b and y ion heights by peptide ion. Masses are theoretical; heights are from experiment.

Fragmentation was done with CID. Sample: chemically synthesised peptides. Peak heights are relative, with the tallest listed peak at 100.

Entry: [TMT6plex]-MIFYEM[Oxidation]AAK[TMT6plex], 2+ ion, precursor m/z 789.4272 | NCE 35
ion 333.196: 16 [y(4)^2]
ion 361.211: 46 [b(1)]
ion 376.276: 100 [y(1)]
ion 397.718: 9 [y(5)^2]
ion 447.313: 51 [y(2)]
ion 474.295: 67 [b(2)]
ion 518.350: 42 [y(3)]
ion 552.784: 4 [y(7)^2]
ion 609.326: 5 [y(8)^2]
ion 621.363: 66 [b(3)]
ion 665.385: 37 [y(4)]
ion 794.428: 10 [y(5)]
ion 913.469: 42 [b(5)]
ion 957.491: 29 [y(6)]
ion 1060.505: 23 [b(6)]
ion 1104.560: 69 [y(7)]
ion 1131.542: 25 [b(7)]
ion 1202.579: 53 [b(8)]
ion 1217.644: 19 [y(8)]

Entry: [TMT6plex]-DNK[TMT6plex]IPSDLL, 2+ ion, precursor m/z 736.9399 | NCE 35
ion 345.197: 4 [b(1)]
ion 465.295: 11 [b(4)^2]
ion 513.821: 1 [b(5)^2]
ion 544.298: 4 [y(5)]
ion 557.337: 3 [b(6)^2]
ion 614.851: 100 [b(7)^2]
ion 657.382: 3 [y(6)]
ion 671.393: 15 [b(8)^2]
ion 816.498: 4 [b(3)]
ion 929.582: 11 [b(4)]
ion 1128.683: 5 [y(8)]

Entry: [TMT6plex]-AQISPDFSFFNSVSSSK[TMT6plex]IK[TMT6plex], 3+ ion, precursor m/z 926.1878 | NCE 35
ion 301.207: 16 [b(1)]
ion 376.276: 27 [y(1)]
ion 429.266: 35 [b(2)]
ion 467.328: 12 [y(4)^2]
ion 489.360: 27 [y(2)]
ion 510.845: 8 [y(5)^2]
ion 542.350: 49 [b(3)]
ion 554.361: 29 [y(6)^2]
ion 603.895: 20 [y(7)^2]
ion 629.382: 69 [b(4)]
ion 647.411: 29 [y(8)^2]
ion 704.432: 27 [y(9)^2]
ion 777.966: 22 [y(10)^2]
ion 841.462: 82 [b(6)]
ion 846.618: 24 [y(3)]
ion 851.501: 14 [y(11)^2]
ion 895.017: 35 [y(12)^2]
ion 933.650: 20 [y(4)]
ion 968.551: 98 [y(13)^2]
ion 988.530: 22 [b(7)]
ion 1020.682: 31 [y(5)]
ion 1026.064: 4 [y(14)^2]
ion 1074.591: 73 [y(15)^2]
ion 1075.562: 45 [b(8)]
ion 1107.714: 71 [y(6)]
ion 1118.107: 100 [y(16)^2]
ion 1144.602: 76 [b(17)^2]
ion 1174.649: 33 [y(17)^2]
ion 1201.144: 71 [b(18)^2]
ion 1206.782: 24 [y(7)]
ion 1222.631: 35 [b(9)]
ion 1238.678: 22 [y(18)^2]
ion 1293.814: 25 [y(8)]
ion 1369.699: 14 [b(10)]
ion 1407.857: 10 [y(9)]
ion 1483.742: 4 [b(11)]
ion 1554.926: 8 [y(10)]
ion 1570.774: 6 [b(12)]
ion 1669.842: 4 [b(13)]
ion 1701.994: 2 [y(11)]
ion 1756.874: 4 [b(14)]
ion 1843.906: 2 [b(15)]
ion 1930.938: 2 [b(16)]

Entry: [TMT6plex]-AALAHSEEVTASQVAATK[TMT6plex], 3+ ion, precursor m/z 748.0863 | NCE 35
ion 301.207: 1 [b(1)]
ion 359.737: 2 [y(5)^2]
ion 376.276: 45 [y(1)]
ion 455.253: 4 [b(7)^2]
ion 477.323: 44 [y(2)]
ion 485.328: 1 [b(3)]
ion 502.801: 2 [y(8)^2]
ion 519.775: 10 [b(8)^2]
ion 548.361: 48 [y(3)]
ion 553.324: 2 [y(9)^2]
ion 556.366: 3 [b(4)]
ion 569.309: 33 [b(9)^2]
ion 602.859: 4 [y(10)^2]
ion 619.398: 83 [y(4)]
ion 655.351: 15 [b(11)^2]
ion 667.380: 2 [y(11)^2]
ion 693.424: 6 [b(5)]
ion 698.867: 18 [b(12)^2]
ion 718.466: 34 [y(5)]
ion 731.901: 11 [y(12)^2]
ion 762.896: 45 [b(13)^2]
ion 775.417: 2 [y(13)^2]
ion 780.457: 2 [b(6)]
ion 812.431: 100 [b(14)^2]
ion 846.525: 9 [y(6)]
ion 847.949: 71 [b(15)^2]
ion 879.465: 2 [y(15)^2]
ion 883.468: 89 [b(16)^2]
ion 909.499: 2 [b(7)]
ion 933.557: 51 [y(7)]
ion 936.007: 1 [y(16)^2]
ion 1004.594: 6 [y(8)]
ion 1038.542: 2 [b(8)]
ion 1105.641: 6 [y(9)]
ion 1137.610: 5 [b(9)]
ion 1238.658: 1 [b(10)]
ion 1309.695: 1 [b(11)]

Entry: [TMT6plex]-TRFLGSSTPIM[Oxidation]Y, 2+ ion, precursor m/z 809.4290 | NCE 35
ion 329.117: 8 [y(2)]
ion 442.201: 1 [y(3)]
ion 487.319: 3 [b(2)]
ion 489.782: 2 [b(7)^2]
ion 539.253: 16 [y(4)]
ion 540.306: 9 [b(8)^2]
ion 588.832: 3 [b(9)^2]
ion 634.387: 3 [b(3)]
ion 640.301: 9 [y(5)]
ion 645.374: 35 [b(10)^2]
ion 718.892: 100 [b(11)^2]
ion 727.333: 43 [y(6)]
ion 747.471: 6 [b(4)]
ion 871.387: 1 [y(8)]
ion 891.525: 3 [b(6)]
ion 978.557: 7 [b(7)]
ion 1079.605: 32 [b(8)]
ion 1289.741: 10 [b(10)]

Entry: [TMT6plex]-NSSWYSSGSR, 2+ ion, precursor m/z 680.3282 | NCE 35
ion 247.122: 2 [y(5)^2]
ion 262.151: 3 [y(2)]
ion 319.172: 7 [y(3)]
ion 344.213: 30 [b(1)]
ion 406.204: 13 [y(4)]
ion 431.245: 24 [b(2)]
ion 493.237: 21 [y(5)]
ion 508.725: 1 [y(9)^2]
ion 518.277: 43 [b(3)]
ion 656.300: 100 [y(6)]
ion 704.357: 51 [b(4)]
ion 842.379: 29 [y(7)]
ion 867.420: 62 [b(5)]
ion 929.411: 33 [y(8)]
ion 954.452: 42 [b(6)]
ion 1016.443: 53 [y(9)]
ion 1041.484: 20 [b(7)]
ion 1098.505: 13 [b(8)]
ion 1185.537: 37 [b(9)]

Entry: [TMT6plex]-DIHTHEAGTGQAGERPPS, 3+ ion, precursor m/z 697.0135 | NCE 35
ion 300.155: 16 [y(3)]
ion 345.197: 26 [b(1)]
ion 417.227: 21 [b(5)^2]
ion 456.257: 21 [y(4)]
ion 458.281: 16 [b(2)]
ion 481.748: 100 [b(6)^2]
ion 517.267: 53 [b(7)^2]
ion 545.778: 32 [b(8)^2]
ion 585.299: 11 [y(5)]
ion 595.340: 37 [b(3)]
ion 596.301: 26 [b(9)^2]
ion 624.812: 32 [b(10)^2]
ion 642.321: 63 [y(6)]
ion 688.841: 16 [b(11)^2]
ion 713.358: 47 [y(7)]
ion 724.360: 32 [b(12)^2]
ion 747.850: 5 [y(15)^2]
ion 752.871: 21 [b(13)^2]
ion 816.380: 5 [y(16)^2]
ion 817.392: 37 [b(14)^2]
ion 833.447: 32 [b(5)]
ion 841.416: 32 [y(8)]
ion 872.922: 16 [y(17)^2]
ion 895.443: 74 [b(15)^2]
ion 898.438: 53 [y(9)]
ion 962.489: 5 [b(6)]
ion 999.485: 21 [y(10)]
ion 1056.507: 47 [y(11)]
ion 1127.544: 42 [y(12)]
ion 1256.587: 21 [y(13)]

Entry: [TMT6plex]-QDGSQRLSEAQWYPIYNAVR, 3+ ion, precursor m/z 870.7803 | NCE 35
ion 345.224: 3 [y(3)]
ion 358.229: 7 [b(1)]
ion 416.737: 2 [y(7)^2]
ion 451.238: 4 [b(6)^2]
ion 459.267: 2 [y(4)]
ion 473.256: 39 [b(2)]
ion 498.269: 1 [y(8)^2]
ion 507.780: 3 [b(7)^2]
ion 530.277: 4 [b(3)]
ion 551.296: 4 [b(8)^2]
ion 591.309: 2 [y(9)^2]
ion 615.817: 21 [b(9)^2]
ion 617.309: 8 [b(4)]
ion 622.331: 8 [y(5)]
ion 651.336: 9 [b(10)^2]
ion 655.338: 1 [y(10)^2]
ion 690.857: 3 [y(11)^2]
ion 715.365: 55 [b(11)^2]
ion 735.415: 6 [y(6)]
ion 745.368: 7 [b(5)]
ion 755.378: 5 [y(12)^2]
ion 798.894: 5 [y(13)^2]
ion 808.405: 27 [b(12)^2]
ion 832.468: 76 [y(7)]
ion 855.436: 13 [y(14)^2]
ion 889.937: 25 [b(13)^2]
ion 901.469: 3 [b(6)]
ion 933.487: 4 [y(15)^2]
ion 938.463: 8 [b(14)^2]
ion 995.531: 42 [y(8)]
ion 997.516: 9 [y(16)^2]
ion 1014.553: 2 [b(7)]
ion 1041.032: 4 [y(17)^2]
ion 1069.542: 100 [y(18)^2]
ion 1076.537: 11 [b(16)^2]
ion 1101.585: 2 [b(8)]
ion 1127.056: 13 [y(19)^2]
ion 1133.558: 17 [b(17)^2]
ion 1169.077: 15 [b(18)^2]
ion 1181.610: 21 [y(9)]
ion 1218.611: 20 [b(19)^2]
ion 1230.628: 4 [b(9)]
ion 1301.665: 3 [b(10)]
ion 1309.669: 5 [y(10)]
ion 1380.706: 11 [y(11)]
ion 1429.723: 3 [b(11)]
ion 1596.781: 2 [y(13)]
ion 1615.803: 2 [b(12)]
ion 1709.865: 2 [y(14)]
ion 1778.866: 3 [b(13)]

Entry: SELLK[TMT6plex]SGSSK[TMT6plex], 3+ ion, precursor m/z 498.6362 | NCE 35
ion 188.642: 3 [y(1)^2]
ion 217.082: 10 [b(2)]
ion 330.166: 17 [b(3)]
ion 347.700: 2 [y(5)^2]
ion 376.276: 30 [y(1)]
ion 400.758: 58 [b(5)^2]
ion 443.250: 17 [b(4)]
ion 444.274: 47 [b(6)^2]
ion 463.308: 100 [y(2)]
ion 472.784: 43 [b(7)^2]
ion 516.300: 42 [b(8)^2]
ion 526.329: 49 [y(6)^2]
ion 550.340: 54 [y(3)]
ion 559.816: 16 [b(9)^2]
ion 582.871: 21 [y(7)^2]
ion 607.361: 32 [y(4)]
ion 639.413: 12 [y(8)^2]
ion 694.393: 43 [y(5)]
ion 703.935: 4 [y(9)^2]
ion 800.508: 4 [b(5)]

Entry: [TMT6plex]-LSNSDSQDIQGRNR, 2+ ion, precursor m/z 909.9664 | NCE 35
ion 343.254: 3 [b(1)]
ion 430.286: 2 [b(2)]
ion 502.284: 1 [y(4)]
ion 537.276: 5 [y(9)^2]
ion 544.329: 4 [b(3)]
ion 630.343: 1 [y(5)]
ion 631.361: 3 [b(4)]
ion 738.843: 2 [y(13)^2]
ion 743.427: 43 [y(6)]
ion 746.388: 100 [b(5)]
ion 765.889: 3 [b(12)^2]
ion 822.911: 37 [b(13)^2]
ion 833.420: 7 [b(6)]
ion 858.454: 4 [y(7)]
ion 961.479: 4 [b(7)]
ion 1073.545: 53 [y(9)]
ion 1076.506: 62 [b(8)]
ion 1188.572: 2 [y(10)]
ion 1189.590: 3 [b(9)]
ion 1317.648: 3 [b(10)]
ion 1530.771: 2 [b(12)]
ion 1644.814: 4 [b(13)]

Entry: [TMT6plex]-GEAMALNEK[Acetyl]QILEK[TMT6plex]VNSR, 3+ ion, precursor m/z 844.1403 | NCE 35
ion 262.151: 1 [y(2)]
ion 287.192: 2 [b(1)]
ion 376.194: 8 [y(3)]
ion 416.234: 17 [b(2)]
ion 475.262: 5 [y(4)]
ion 481.285: 3 [y(6)^2]
ion 487.271: 10 [b(3)]
ion 537.827: 3 [y(7)^2]
ion 594.369: 5 [y(8)^2]
ion 608.316: 2 [b(9)^2]
ion 618.312: 14 [b(4)]
ion 658.398: 7 [y(9)^2]
ion 672.345: 2 [b(10)^2]
ion 689.349: 19 [b(5)]
ion 728.887: 3 [b(11)^2]
ion 743.451: 26 [y(10)^2]
ion 785.429: 3 [b(12)^2]
ion 802.433: 25 [b(6)]
ion 807.972: 8 [y(11)^2]
ion 832.520: 8 [y(5)]
ion 864.994: 3 [y(12)^2]
ion 916.476: 10 [b(7)]
ion 921.536: 8 [y(13)^2]
ion 957.055: 2 [y(14)^2]
ion 961.563: 10 [y(6)]
ion 1022.575: 7 [y(15)^2]
ion 1028.579: 11 [b(14)^2]
ion 1045.519: 17 [b(8)]
ion 1058.093: 6 [y(16)^2]
ion 1074.647: 15 [y(7)]
ion 1078.114: 4 [b(15)^2]
ion 1122.615: 3 [y(17)^2]
ion 1135.135: 1 [b(16)^2]
ion 1178.651: 19 [b(17)^2]
ion 1187.731: 100 [y(8)]
ion 1215.624: 5 [b(9)]
ion 1315.790: 4 [y(9)]
ion 1343.683: 3 [b(10)]
ion 1456.767: 1 [b(11)]
ion 1485.895: 1 [y(10)]
ion 1698.893: 1 [b(13)]

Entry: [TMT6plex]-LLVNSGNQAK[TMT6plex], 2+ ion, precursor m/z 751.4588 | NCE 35
ion 343.254: 62 [b(1)]
ion 373.722: 1 [y(5)^2]
ion 376.276: 47 [y(1)]
ion 447.313: 27 [y(2)]
ion 456.338: 87 [b(2)]
ion 474.259: 2 [y(7)^2]
ion 555.407: 70 [b(3)]
ion 575.371: 13 [y(3)]
ion 580.335: 1 [y(9)^2]
ion 669.450: 47 [b(4)]
ion 689.414: 17 [y(4)]
ion 746.436: 21 [y(5)]
ion 756.482: 4 [b(5)]
ion 813.503: 9 [b(6)]
ion 833.468: 45 [y(6)]
ion 927.546: 10 [b(7)]
ion 947.511: 100 [y(7)]
ion 1046.579: 67 [y(8)]
ion 1055.605: 20 [b(8)]
ion 1126.642: 22 [b(9)]
ion 1159.663: 57 [y(9)]